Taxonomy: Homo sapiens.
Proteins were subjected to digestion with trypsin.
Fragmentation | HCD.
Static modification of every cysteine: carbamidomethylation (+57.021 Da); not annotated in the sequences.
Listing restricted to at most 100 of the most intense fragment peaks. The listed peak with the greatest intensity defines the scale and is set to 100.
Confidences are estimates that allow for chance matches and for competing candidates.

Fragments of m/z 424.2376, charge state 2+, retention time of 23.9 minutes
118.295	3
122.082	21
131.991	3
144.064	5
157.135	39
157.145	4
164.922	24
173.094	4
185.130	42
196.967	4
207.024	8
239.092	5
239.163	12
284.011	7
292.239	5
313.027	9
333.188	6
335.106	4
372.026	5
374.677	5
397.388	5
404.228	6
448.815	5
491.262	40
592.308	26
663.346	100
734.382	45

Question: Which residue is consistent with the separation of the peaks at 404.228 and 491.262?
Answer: Peak-to-peak difference 87.034; matches serine (S), residue mass 87.032.

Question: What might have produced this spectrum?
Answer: LAATSASAR (firm)

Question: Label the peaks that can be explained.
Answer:
333.19: y3 +SAR
404.23: y4 +A
491.26: y5 +S
592.31: y6 +T
663.35: y7 +A
734.38: y8 +A
185.13: b2 +LA
157.14: a2
173.09: internal-AT

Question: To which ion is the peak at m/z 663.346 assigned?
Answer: Assignment for m/z 663.346: y7, i.e. the last 7 residues (ATSASAR), charge 1+.

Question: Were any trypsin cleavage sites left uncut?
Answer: No missed sites.

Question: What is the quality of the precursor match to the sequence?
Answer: With a calculated m/z of 424.2352, the error comes to +5.6 ppm.